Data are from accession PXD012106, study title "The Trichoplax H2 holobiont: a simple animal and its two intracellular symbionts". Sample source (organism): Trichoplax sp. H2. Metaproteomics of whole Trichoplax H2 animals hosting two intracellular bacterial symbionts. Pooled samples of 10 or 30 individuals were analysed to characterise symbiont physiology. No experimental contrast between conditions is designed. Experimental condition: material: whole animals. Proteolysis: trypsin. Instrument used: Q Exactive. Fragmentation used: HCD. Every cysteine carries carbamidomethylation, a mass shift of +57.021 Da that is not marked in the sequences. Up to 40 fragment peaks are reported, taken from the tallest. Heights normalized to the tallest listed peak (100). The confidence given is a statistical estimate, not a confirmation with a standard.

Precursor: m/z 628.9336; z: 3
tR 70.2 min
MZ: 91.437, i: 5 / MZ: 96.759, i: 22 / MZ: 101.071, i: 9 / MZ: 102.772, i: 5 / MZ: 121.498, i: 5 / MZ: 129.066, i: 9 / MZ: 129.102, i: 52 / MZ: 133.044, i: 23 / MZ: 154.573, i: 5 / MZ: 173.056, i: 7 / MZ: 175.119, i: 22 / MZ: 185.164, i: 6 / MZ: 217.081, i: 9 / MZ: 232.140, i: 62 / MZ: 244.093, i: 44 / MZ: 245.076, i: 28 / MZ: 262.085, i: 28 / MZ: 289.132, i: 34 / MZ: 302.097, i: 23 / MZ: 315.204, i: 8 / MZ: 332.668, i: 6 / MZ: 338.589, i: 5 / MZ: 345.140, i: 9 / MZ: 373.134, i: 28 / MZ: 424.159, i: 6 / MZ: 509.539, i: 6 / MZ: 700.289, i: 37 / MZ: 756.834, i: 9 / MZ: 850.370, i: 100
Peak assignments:
175.119: y1 +R
232.140: y2 +G
850.370: y8
700.289: y12++
756.834: y13++ +I
129.066: b2 +AG
244.093: b3 +D
373.134: b4 +E
101.071: a2
345.140: a4
173.056: internal GD
217.081: internal DE-CO
245.076: internal DE
262.085: internal CT
289.132: internal CK
302.097: internal GDE
133.044: imm C(cam)
Match: AGDEICTCKPGYEGDGR [probable]
Chemical formula: C75H117N23O30S2; Precursor mass error: +0.6 ppm; Share of listed intensity explained: 78%; Backbone bonds with an ion: 7 of 16; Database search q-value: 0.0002; Source protein: Nidogen-1 (TRIADDRAFT_57765, B3S0C6); Residues: 658-674; Neutral mass: 1883.779 Da; Stretches of unproven order: A1-G2, C6-K9, P10-D15